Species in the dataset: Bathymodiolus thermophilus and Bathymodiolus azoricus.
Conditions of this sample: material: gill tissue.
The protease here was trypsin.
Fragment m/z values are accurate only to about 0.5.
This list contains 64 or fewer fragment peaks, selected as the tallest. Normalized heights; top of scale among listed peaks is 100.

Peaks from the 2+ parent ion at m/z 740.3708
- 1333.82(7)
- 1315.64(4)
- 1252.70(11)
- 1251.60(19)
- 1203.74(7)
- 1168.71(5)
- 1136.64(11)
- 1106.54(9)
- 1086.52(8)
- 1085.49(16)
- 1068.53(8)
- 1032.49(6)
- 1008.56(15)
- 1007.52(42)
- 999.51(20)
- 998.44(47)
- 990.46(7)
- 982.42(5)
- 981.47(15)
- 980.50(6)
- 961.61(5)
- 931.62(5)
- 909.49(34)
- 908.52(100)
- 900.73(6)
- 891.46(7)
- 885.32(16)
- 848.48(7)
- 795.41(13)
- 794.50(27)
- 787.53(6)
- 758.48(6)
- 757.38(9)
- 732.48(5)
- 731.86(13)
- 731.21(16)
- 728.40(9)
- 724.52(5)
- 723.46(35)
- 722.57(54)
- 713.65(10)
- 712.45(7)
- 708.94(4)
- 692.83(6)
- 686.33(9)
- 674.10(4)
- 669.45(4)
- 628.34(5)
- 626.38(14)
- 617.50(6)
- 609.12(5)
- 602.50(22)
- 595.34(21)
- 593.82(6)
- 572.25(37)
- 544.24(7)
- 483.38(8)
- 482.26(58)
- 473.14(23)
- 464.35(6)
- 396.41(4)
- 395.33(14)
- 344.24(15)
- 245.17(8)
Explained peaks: 344.24 is b3, 395.33 is y3, 396.41 is y3 isotope, 464.35 is y4-18, 473.14 is b4, 482.26 is y4, 483.38 is y4 isotope, 544.24 is a5, 572.25 is b5, 595.34 is y5, 626.38 is y11^2+, 686.33 is b6, 731.21 is parent-18^2+, 757.38 is b7, 794.50 is y7, 795.41 is y7 isotope, 885.32 is b8, 891.46 is y8-17, 908.52 is y8, 909.49 is y8 isotope, 980.50 is b9-18, 981.47 is b9-17, 982.42 is b9-17 isotope, 990.46 is y9-17, 998.44 is b9, 999.51 is b9 isotope, 1007.52 is y9, 1008.56 is y9 isotope, 1068.53 is b10-17, 1085.49 is b10, 1086.52 is b10 isotope, 1136.64 is y10, 1251.60 is y11, 1252.70 is y11 isotope, 1315.64 is b12-18
Hits:
1) DIDEVNAQISTFK | 0.99
PTMs: none
Precursor mass error: +1.2 ppm
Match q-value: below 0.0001
Neutral mass: 1478.727 Da
Residues whose order the peaks leave open: D1-I2, T11-K13